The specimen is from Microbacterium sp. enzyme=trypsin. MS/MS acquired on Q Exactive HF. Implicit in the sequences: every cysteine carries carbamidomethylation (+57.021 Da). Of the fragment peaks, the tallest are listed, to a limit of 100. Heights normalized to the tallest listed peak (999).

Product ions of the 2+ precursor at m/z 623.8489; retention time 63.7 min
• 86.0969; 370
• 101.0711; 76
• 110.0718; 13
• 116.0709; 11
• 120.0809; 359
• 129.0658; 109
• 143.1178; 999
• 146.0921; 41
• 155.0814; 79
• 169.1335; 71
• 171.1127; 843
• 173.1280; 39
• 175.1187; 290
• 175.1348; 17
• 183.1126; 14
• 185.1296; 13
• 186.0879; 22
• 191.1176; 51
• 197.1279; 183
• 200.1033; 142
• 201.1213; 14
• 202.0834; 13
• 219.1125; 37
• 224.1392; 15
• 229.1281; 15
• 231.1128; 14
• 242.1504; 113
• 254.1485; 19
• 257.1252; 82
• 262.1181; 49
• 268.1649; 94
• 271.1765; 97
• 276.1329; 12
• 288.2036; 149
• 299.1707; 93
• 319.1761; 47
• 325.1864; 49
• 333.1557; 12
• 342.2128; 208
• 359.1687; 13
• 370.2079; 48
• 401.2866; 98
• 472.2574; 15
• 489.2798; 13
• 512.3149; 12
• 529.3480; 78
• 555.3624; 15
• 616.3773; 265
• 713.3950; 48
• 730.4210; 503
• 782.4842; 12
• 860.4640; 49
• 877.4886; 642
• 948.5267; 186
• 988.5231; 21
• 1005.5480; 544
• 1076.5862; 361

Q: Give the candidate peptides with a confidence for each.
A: GLAGAFNSQILR, probability 0.99

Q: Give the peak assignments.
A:
175.12: y1
288.20: y2
401.29: y3
529.35: y4
616.38: y5
730.42: y6
877.49: y7
948.53: y8
1005.55: y9
1076.59: y10
171.11: b2
242.15: b3
299.17: b4
370.21: b5
271.18: y2-NH3
512.31: y4-NH3
713.40: y6-NH3
860.46: y7-NH3
988.52: y9-NH3
224.14: b3-H2O
143.12: a2
342.21: a5
129.07: int(AG)
185.13: int(LA)
191.12: int(AF-CO)
200.10: int(AGA)
202.08: int(NS)
219.11: int(AF)
262.12: int(FN)
276.13: int(GAF)
333.16: int(AFN)
86.10: imm. L/I
101.07: imm. Q
120.08: imm. F

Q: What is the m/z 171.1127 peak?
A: It is b2 at m/z 171.1127: the first 2 residues (GL), charge 1+.

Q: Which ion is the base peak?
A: The peak at m/z 143.1178 comes from a2, that is, the first 2 residues (GL), charge 1+, minus CO.

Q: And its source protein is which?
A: ATP synthase gamma chain (atpG, A0A2T7WWV3, Microbacterium testaceum), residues 87 to 98 (not unique: other genes encoding it, 2).

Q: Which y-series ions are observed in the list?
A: y1, y2, y3, y4, y5, y6, y7, y8, y9 and y10.